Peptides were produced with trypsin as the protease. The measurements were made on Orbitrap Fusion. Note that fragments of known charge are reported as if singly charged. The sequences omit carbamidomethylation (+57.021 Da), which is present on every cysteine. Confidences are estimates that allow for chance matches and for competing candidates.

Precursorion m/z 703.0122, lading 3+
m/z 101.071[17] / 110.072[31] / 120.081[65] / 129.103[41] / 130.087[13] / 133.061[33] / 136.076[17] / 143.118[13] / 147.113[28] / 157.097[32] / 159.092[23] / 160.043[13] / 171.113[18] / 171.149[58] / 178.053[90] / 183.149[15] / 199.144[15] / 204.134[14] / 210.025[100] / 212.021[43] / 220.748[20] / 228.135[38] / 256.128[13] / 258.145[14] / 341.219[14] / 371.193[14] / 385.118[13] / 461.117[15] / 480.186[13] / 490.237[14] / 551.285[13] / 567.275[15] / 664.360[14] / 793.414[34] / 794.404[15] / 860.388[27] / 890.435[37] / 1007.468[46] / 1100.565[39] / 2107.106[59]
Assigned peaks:
  101.071 imm Q
  110.072 imm H
  120.081 imm F
  129.103 y1-H2O
  130.087 y1-NH3
  136.076 imm Y
  147.113 y1
  157.097 a2
  228.135 a3
  256.128 b3
  258.145 y2-H2O
  567.275 y4
  860.388 b8
  890.435 y7
  1100.565 y9
ID: SPAEGRDFFPLSVHYQEK, probability 0.90
Modifications: none; Calculated monoisotopic mass: 2106.0171 Da; Mass error: -1.1 ppm; Matched intensity: 37%; Bonds covered: 6 of 17; Measured neutral mass: 2106.015 Da; Order taken from the database: S1-A3, E4-F8, P10-L11, S12-H14, Y15-E17